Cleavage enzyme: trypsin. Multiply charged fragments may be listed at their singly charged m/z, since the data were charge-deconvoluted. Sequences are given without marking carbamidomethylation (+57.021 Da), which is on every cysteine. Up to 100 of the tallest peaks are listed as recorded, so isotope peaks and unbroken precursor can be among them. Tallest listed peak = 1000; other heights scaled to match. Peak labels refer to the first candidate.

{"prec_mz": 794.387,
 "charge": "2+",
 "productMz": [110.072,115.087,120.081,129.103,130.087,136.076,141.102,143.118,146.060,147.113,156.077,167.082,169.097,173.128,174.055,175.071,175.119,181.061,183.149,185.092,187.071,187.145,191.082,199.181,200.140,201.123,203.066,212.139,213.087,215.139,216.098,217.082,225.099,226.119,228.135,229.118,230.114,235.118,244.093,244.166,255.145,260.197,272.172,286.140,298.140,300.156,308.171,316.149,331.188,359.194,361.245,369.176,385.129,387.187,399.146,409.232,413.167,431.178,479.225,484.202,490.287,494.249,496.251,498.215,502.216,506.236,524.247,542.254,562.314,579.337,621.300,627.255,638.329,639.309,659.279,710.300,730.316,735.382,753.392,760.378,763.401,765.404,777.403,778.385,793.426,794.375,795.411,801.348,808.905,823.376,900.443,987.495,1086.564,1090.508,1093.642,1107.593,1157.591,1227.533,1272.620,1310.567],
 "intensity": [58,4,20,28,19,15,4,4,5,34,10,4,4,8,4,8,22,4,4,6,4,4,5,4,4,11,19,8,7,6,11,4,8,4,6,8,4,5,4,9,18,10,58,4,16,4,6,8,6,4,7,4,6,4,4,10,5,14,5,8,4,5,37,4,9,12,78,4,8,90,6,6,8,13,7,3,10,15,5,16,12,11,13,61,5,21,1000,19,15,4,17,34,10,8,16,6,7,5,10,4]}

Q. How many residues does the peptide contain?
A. It has 14 residues.

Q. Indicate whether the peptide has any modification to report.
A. No, none to report.

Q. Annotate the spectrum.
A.
  110.07 H immonium
  129.10 y1-H2O
  130.09 y1-NH3
  147.11 y1
  175.07 a2
  203.07 b2
  260.20 y2
  286.14 int DAV
  298.14 b3-H2O
  300.16 int LDA
  316.15 b3
  361.25 y3
  385.13 int SHC
  387.19 int SLDA
  413.17 b4-H2O
  431.18 b4
  484.20 b5-H2O
  490.29 y4
  494.25 y8++
  498.22 int SHCI
  502.22 b5
  763.40 y6
  987.50 y8
  1086.56 y9
  1157.59 y10
  1227.53 b11
  1272.62 y11
  1310.57 b12-H2O

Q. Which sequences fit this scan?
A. DSLDAVSHCIETLK, 0.99